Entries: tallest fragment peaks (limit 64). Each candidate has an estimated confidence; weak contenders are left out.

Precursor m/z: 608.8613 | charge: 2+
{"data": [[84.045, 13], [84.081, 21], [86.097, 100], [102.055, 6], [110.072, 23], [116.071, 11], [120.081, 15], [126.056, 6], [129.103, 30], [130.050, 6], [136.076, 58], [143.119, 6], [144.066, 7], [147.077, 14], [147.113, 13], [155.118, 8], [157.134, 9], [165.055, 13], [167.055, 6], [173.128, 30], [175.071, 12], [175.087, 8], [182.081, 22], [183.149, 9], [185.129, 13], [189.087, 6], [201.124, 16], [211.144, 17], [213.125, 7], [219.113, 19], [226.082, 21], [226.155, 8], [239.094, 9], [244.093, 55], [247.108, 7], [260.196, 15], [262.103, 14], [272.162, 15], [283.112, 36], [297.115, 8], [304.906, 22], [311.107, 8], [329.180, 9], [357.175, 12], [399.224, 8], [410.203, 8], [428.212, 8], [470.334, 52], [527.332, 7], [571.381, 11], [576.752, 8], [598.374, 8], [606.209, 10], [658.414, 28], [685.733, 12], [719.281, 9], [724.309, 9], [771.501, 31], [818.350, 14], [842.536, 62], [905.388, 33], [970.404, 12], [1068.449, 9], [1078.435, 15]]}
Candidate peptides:
1) SSSIALSTPIIK	firm
Mods: none
Chemical formula: C54H97N13O18
Monoisotopic mass: 1215.7075 Da
Precursor error: +0.5 ppm
Cleavages seen: 9 of 11
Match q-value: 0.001
Protein's organism: Hermetia illucens
Neutral mass: 1215.708 Da
Order not fixed by the main ion series: P9-I10
Peaks accounted for: imm(L/I) 86.097 | y8 842.536 | b3-18 244.093 | y4 470.334 | y7 771.501 | y1-18 129.103 | y6 658.414 | imm(K-17) 84.081 | y2 260.196 | internal SIA 272.162 | b3 262.103 | a2 147.077 | y1 147.113 | b2 175.071 | b4-18 357.175 | y5 571.381 | internal LSTP 399.224 | b5-18 428.212

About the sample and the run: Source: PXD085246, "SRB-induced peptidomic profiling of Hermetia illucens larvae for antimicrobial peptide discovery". Source organism: Hermetia illucens. A protease was not used on the sample before the peptides were measured. Recorded with HCD fragmentation (instrument: Q Exactive HF-X).